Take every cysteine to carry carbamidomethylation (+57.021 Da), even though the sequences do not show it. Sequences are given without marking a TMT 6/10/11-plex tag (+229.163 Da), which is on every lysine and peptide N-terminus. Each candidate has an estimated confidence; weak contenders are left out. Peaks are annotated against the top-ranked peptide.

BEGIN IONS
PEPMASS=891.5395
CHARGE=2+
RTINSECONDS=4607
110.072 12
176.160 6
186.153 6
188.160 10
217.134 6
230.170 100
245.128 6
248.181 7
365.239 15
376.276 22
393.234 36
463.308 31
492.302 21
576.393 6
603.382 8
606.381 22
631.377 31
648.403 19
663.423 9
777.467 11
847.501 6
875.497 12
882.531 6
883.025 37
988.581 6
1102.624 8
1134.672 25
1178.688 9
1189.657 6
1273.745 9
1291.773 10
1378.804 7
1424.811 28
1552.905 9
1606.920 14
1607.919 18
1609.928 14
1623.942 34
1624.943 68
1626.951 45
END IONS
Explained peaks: 217.134 is internal-PF-CO, 230.170 is intact tag, 245.128 is internal-PF, 365.239 is a1, 376.276 is y1, 393.234 is b1, 463.308 is y2, 492.302 is b2, 576.393 is y3, 631.377 is b3-NH3, 648.403 is b3, 663.423 is y4, 777.467 is y5, 875.497 is b5-NH3, 882.531 is precursor-H2O++, 883.025 is precursor-NH3++, 988.581 is b6-NH3, 1102.624 is b7-NH3, 1134.672 is y8, 1189.657 is b8-NH3, 1273.745 is y9-NH3
Candidate sequences:
  YVRPFLNSISK	confident, 99%
Modified residues: only the fixed ones
Formula: C78[13C]8H138N18[15N]2O20
Theoretical neutral mass: 1781.0605 Da
Precursor error: +2.2 ppm
Backbone bonds with an ion: 8 of 10
Source protein: 26S proteasome non-ATPase regulatory subunit 11 (PSMD11, O00231)
Position in protein: 72-82
Residues whose order the peaks leave open: P4-L6

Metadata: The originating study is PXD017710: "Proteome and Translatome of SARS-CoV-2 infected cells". Derived from Homo sapiens. Sample details: run type: fraction series; material: cells; fraction: 8. Protease used: trypsin. Fragmentation was carried out by HCD, with Q Exactive HF as the instrument.